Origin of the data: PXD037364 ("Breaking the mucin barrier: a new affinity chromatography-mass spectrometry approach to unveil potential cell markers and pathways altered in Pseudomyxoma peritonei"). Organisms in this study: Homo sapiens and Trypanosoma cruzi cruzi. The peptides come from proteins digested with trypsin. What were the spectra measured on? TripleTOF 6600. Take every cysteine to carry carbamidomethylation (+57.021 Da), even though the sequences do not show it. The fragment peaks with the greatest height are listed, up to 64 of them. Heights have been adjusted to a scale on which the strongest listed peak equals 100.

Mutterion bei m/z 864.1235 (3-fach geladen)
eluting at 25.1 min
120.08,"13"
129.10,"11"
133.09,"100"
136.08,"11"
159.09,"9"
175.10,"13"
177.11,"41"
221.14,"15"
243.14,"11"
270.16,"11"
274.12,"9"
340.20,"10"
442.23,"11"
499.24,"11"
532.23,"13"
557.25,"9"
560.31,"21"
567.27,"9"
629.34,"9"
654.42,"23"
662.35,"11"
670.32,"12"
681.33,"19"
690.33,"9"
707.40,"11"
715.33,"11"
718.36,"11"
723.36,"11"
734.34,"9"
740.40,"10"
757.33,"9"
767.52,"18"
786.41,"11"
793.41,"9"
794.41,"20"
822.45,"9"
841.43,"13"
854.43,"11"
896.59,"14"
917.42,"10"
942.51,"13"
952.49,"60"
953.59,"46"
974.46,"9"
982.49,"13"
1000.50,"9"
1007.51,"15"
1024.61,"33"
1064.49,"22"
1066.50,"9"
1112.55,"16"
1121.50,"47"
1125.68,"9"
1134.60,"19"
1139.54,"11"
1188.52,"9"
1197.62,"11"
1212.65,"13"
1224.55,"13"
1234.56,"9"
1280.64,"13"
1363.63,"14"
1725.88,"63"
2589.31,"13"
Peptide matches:
1. SADGSPALKQIEINTISASFGGLASR, strong
Elemental formula: C111H184N32O39; Precursor mass error: +3.4 ppm; Bond coverage: 7 of 25; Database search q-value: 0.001; Observed mass: 2589.349 Da; Order not shown by the fragments: S1-E12, N14-I16, G21-R26
Marked peaks:
mz,ion
560.31,y(6)
794.41,y(8)
952.49,y(10)
1280.64,y(13)
1197.62,b(12)
1725.88,b(17)
942.51,b(19)++
243.14,y(5)-H2O++
681.33,b(8)-H2O
1007.51,b(20)-NH3++
120.08,imm(F)